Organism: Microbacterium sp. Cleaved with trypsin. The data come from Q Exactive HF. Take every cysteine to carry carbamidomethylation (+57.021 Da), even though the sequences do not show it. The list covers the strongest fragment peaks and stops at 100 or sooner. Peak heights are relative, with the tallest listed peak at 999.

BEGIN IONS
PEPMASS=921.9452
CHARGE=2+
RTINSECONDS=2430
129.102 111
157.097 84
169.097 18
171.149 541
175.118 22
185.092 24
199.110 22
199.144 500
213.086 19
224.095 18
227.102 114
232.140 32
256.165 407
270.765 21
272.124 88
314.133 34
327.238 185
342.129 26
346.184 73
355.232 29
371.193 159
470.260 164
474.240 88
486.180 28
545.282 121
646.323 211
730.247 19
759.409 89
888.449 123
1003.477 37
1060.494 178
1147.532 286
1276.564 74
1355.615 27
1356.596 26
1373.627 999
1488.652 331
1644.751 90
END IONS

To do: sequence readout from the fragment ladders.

The precursor appears at m/z 921.9452 with charge 2+; its neutral mass is 1841.876 Da.

y ladder (C-terminus first), start = water + proton (19.018):
y1 175.118: +156.100 = R
y2 232.140: +57.022 = G
y3 346.184: +114.044 = N
y4 474.240: +128.056 = Q
y5 545.282: +71.042 = A
y6 646.323: +101.041 = T
y7 759.409: +113.086 = L/I
y8 888.449: +129.040 = E
y9 1003.477: +115.028 = D
y10 1060.494: +57.017 = G
y11 1147.532: +87.038 = S
y12 1276.564: +129.032 = E
y13 1373.627: +97.063 = P
y14 1488.652: +115.025 = D
y ion 1644.751: +156.099 = a gap (could be R, or G + V, in either order)
From the final y ion to the full peptide (MH+): 198.13 = possibly V + V

For the b series, read from the N-terminus and start from a proton (1.007):
b2 199.144: +198.137 = possibly V + V
b3 256.165: +57.021 = G
b4 355.232: +99.067 = V
b5 470.260: +115.028 = D

Reading, N- to C-terminus: [198.137 Da]GVDPESGDELTAQNGR (unresolved stretches are given as masses). Any L could be I.

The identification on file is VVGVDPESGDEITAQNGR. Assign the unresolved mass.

198.137: VV, 198.137 by calculation
The whole peptide comes to 1841.876 Da, against 1841.876 measured.

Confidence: 0.99
Assignments: 129.102 is VG-CO internal; 157.097 is VG internal; 171.149 is a2; 175.118 is y1; 185.092 is DP-CO internal; 199.144 is b2; 213.086 is DP internal; 227.102 is PE internal; 232.140 is y2; 256.165 is b3; 272.124 is GVD internal; 314.133 is PES internal; 327.238 is a4; 342.129 is DPE internal; 346.184 is y3; 355.232 is b4; 371.193 is VGVD internal; 470.260 is b5; 474.240 is y4; 486.180 is PESGD internal; 545.282 is y5; 646.323 is y6; 759.409 is y7; 888.449 is y8; 1003.477 is y9; 1060.494 is y10; 1147.532 is y11; 1276.564 is y12; 1355.615 is y13-H2O; 1356.596 is y13-NH3; 1373.627 is y13; 1488.652 is y14; 1644.751 is y16